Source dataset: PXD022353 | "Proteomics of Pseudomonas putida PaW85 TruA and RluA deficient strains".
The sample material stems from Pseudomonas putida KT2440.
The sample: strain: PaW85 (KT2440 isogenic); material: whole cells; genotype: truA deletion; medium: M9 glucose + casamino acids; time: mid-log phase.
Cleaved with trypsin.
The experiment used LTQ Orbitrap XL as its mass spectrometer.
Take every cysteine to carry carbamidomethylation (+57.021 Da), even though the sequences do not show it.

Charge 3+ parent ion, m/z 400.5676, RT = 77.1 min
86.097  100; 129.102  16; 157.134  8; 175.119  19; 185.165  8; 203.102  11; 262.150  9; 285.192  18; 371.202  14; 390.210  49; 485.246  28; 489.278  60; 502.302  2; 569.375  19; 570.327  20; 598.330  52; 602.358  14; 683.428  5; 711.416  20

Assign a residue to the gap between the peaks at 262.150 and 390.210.
Gap: 128.060 | Match: glutamine (Q) | Residue mass: 128.059

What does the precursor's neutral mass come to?
First m/z − 1.00728, then × 3: 1198.681 Da.

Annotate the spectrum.
86.097 imm. L/I, 175.119 y1, 262.150 y2, 371.202 b3, 390.210 y3, 485.246 b5, 489.278 y4, 598.330 b6, 602.358 y5, 711.416 b7

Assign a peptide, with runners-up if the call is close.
{"RVN[Deamidated]GGLLVQSR": "confident, 98%"}

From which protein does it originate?
Bifunctional purine biosynthesis protein PurH (purH, Q88DK3), residues 387 to 397.

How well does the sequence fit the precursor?
The m/z calculates to 400.5667, so the error is +2.3 ppm.